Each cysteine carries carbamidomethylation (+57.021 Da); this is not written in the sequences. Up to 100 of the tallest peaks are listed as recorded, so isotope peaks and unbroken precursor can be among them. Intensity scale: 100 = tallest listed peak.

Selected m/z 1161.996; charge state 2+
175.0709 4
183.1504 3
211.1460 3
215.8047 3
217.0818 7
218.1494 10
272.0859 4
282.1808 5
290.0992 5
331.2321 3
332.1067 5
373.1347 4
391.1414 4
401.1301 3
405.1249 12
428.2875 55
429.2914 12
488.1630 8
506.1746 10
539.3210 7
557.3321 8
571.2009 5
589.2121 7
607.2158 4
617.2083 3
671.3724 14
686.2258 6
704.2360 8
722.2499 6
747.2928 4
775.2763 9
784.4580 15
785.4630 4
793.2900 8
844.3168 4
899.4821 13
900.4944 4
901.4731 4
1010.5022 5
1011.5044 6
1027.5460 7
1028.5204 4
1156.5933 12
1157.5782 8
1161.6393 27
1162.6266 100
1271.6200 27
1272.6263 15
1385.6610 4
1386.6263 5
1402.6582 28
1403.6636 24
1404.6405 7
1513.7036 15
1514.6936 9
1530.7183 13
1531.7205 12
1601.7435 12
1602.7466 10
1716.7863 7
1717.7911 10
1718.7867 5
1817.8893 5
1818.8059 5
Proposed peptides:
1. SSDDTTDAQMDEQDLNEPLAK (very high)
Modified residues: none
Calculated monoisotopic mass: 2321.9805 Da
Cleavages seen: 18 of 20
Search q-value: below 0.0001
Protein match: Sarcolemmal membrane-associated protein (SLMAP, Q14BN4)
Residues whose order the peaks leave open: A20-K21
Matched peaks: 175.0709 b2, 183.1504 PL-28 internal, 211.1460 PL internal, 217.0818 DT internal, 218.1494 y2, 272.0859 b3-18, 282.1808 PLA internal, 290.0992 b3, 331.2321 y3, 373.1347 DEQ internal, 405.1249 b4, 428.2875 y4, 429.2914 y4 iso1, 488.1630 b5-18, 506.1746 b5, 539.3210 y5-18, 557.3321 y5, 589.2121 b6-18, 607.2158 b6, 671.3724 y6, 704.2360 b7-18, 722.2499 b7, 775.2763 b8-18, 784.4580 y7, 785.4630 y7 iso1, 793.2900 b8, 899.4821 y8, 1010.5022 y9-17, 1011.5044 y9-17 iso1, 1027.5460 y9, 1156.5933 y10, 1271.6200 y11, 1272.6263 y11 iso1, 1402.6582 y12, 1403.6636 y12 iso1, 1513.7036 y13-17, 1530.7183 y13, 1531.7205 y13 iso1, 1601.7435 y14, 1602.7466 y14 iso1, 1716.7863 y15, 1717.7911 y15 iso1, 1718.7867 y15 iso2

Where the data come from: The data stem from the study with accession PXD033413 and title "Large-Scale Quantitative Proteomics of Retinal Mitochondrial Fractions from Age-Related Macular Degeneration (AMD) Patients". The material is from Homo sapiens. The sample: material: retinal pigment epithelium, organelle-enriched fraction; clinical group: no AMD (Minnesota Grading System stage 1). Protein cleavage by trypsin. MS/MS acquired on Orbitrap Fusion Lumos.